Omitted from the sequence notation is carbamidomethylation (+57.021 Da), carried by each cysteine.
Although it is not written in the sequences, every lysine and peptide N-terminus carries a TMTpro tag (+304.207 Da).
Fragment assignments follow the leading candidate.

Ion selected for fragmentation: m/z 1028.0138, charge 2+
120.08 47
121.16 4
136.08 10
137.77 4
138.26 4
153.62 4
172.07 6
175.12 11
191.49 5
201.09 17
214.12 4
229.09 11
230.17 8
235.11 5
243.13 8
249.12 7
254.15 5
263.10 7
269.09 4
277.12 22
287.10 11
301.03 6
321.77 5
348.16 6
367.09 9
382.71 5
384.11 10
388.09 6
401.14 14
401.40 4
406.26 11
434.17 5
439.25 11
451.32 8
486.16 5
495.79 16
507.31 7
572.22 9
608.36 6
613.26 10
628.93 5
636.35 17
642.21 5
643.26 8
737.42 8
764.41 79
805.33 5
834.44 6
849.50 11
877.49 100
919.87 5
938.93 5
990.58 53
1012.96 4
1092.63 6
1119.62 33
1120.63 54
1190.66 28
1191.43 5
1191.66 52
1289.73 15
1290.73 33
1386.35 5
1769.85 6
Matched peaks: b1+ +T = 406.26, b2+ +T = 507.31, b3+ +E = 636.35, b4+ +Q = 764.41, b5+ +L = 877.49, b6+ +I = 990.58, b7+ +E = 1119.62, b8+ +A = 1190.66, b9+ +V = 1289.73, y2-H2O+ = 201.09, y3-H2O+ = 348.16, a3+ = 608.36, a5+ = 849.50, int. NG = 172.07, int. VN = 214.12, int. NN = 229.09, int. DF-CO = 235.11, int. IE = 243.13, int. FE-CO = 249.12, int. DF = 263.10, int. FE = 277.12, int. NGD = 287.10, int. NNGD = 401.14, int. NGDF = 434.17, F immonium = 120.08
Possible sequences: {"TTEQLIEAVNNGDFEA": "high, 99%"}
Share of listed intensity explained: 58%; Cleavages seen: 9 of 15; Protein's organism: Mus musculus; Observed mass: 2054.013 Da; Residues the ladder does not order: N10-A16

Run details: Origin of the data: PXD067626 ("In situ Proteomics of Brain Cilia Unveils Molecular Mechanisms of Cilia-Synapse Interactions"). The biological material was derived from Mus musculus. Sample conditions: extract: streptavidin-enriched biotinylated proteins; fraction: fraction 2. The protein sample was treated with trypsin for digestion. Fragment ions were generated by HCD.